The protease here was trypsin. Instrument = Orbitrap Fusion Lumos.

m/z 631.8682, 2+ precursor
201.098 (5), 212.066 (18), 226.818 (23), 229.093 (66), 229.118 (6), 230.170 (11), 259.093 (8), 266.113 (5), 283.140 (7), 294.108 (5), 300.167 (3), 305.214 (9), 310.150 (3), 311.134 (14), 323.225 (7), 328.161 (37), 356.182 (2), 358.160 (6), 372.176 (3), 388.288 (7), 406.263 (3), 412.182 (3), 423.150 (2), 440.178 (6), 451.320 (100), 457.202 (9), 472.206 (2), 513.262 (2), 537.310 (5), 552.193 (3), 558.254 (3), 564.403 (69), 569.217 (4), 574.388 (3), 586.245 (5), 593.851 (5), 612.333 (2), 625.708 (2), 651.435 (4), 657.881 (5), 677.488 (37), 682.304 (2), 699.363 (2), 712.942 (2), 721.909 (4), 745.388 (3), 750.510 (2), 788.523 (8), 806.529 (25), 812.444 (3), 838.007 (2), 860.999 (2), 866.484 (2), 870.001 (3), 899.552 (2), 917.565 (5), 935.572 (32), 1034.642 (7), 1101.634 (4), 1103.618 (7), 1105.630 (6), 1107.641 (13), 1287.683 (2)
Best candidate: NNVEELLK[TMTpro]
Probability: 70%
Next best: NNVEELIK[TMTpro] (25%)
The sequence fits with Ile and with Leu.
Ions assigned (best match):
201.098 5 a2
212.066 18 b2-NH3
226.818 23 unassigned
229.093 66 b2
229.118 6 VE internal
230.170 11 unassigned
259.093 8 EE internal
266.113 5 unassigned
283.140 7 unassigned
294.108 5 unassigned
300.167 3 a3
305.214 9 whole tag
310.150 3 b3-H2O
311.134 14 b3-NH3
323.225 7 unassigned
328.161 37 b3
356.182 2 unassigned
358.160 6 VEE internal
372.176 3 EEL internal
388.288 7 unassigned
406.263 3 unassigned
412.182 3 unassigned
423.150 2 unassigned
440.178 6 b4-NH3
451.320 100 y1
457.202 9 b4
472.206 2 NVEE internal
513.262 2 unassigned
537.310 5 unassigned
552.193 3 unassigned
558.254 3 a5
564.403 69 y2
569.217 4 b5-NH3
574.388 3 unassigned
586.245 5 b5
593.851 5 unassigned
612.333 2 unassigned
625.708 2 unassigned
651.435 4 unassigned
657.881 5 unassigned
677.488 37 y3
682.304 2 b6-NH3
699.363 2 unassigned
712.942 2 unassigned
721.909 4 unassigned
745.388 3 unassigned
750.510 2 unassigned
788.523 8 y4-H2O
806.529 25 y4
812.444 3 unassigned
838.007 2 unassigned
860.999 2 unassigned
866.484 2 unassigned
870.001 3 unassigned
899.552 2 unassigned
917.565 5 y5-H2O
935.572 32 y5
1034.642 7 y6
1101.634 4 unassigned
1103.618 7 unassigned
1105.630 6 unassigned
1107.641 13 unassigned
1287.683 2 unassigned